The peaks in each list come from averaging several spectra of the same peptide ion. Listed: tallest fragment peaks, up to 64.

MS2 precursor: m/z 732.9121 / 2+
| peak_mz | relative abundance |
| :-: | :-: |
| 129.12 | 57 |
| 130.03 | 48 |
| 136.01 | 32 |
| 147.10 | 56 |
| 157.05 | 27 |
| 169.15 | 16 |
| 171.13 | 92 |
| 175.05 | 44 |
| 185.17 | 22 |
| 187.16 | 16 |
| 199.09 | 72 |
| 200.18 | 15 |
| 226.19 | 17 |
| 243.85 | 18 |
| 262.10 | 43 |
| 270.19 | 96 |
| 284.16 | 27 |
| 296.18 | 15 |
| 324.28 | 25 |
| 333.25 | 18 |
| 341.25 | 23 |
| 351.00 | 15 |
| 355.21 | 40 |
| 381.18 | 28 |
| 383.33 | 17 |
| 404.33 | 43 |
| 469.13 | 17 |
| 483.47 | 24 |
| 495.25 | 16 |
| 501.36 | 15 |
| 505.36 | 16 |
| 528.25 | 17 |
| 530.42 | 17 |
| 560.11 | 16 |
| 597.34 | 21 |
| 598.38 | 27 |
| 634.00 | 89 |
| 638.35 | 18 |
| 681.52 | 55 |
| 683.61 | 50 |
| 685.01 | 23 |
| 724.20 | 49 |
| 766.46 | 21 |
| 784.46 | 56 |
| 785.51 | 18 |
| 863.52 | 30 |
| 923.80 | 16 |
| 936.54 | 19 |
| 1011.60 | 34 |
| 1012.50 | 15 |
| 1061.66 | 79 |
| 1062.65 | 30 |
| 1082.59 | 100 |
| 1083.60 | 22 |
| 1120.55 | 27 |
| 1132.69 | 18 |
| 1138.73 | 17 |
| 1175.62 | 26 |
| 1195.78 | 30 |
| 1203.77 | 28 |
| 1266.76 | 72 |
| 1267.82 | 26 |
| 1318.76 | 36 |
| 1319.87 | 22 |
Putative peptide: VVAIAARPPADAADK (near certain)
Calculated mass: 1463.8096 Da; Intensity explained: 66%; Stretches of unproven order: A6-R7, P8-D11
Interpreted peaks: y1-H2O at 129.12, y1 at 147.10, a2 at 171.13, b2 at 199.09, y2 at 262.10, b3 at 270.19, y3 at 333.25, b7++ at 341.25, b4 at 383.33, y4 at 404.33, y5-H2O at 501.36, y12++ at 598.38, y13++ at 634.00, b7 at 681.52, y14++ at 683.61, prec-H2O++ at 724.20, y8-H2O at 766.46, y8 at 784.46, y8 M+1 at 785.51, y10 at 1011.60, y10 M+1 at 1012.50, b11 at 1061.66, b11 M+1 at 1062.65, y11 at 1082.59, y11 M+1 at 1083.60, b12 at 1132.69, y12 at 1195.78, b13 at 1203.77, y13 at 1266.76, y13 M+1 at 1267.82, b14 at 1318.76, b14 M+1 at 1319.87

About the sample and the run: The sample was prepared from Zea mays. Ion dissociation was performed by HCD. Expect fragment mass errors of up to 0.5 m/z.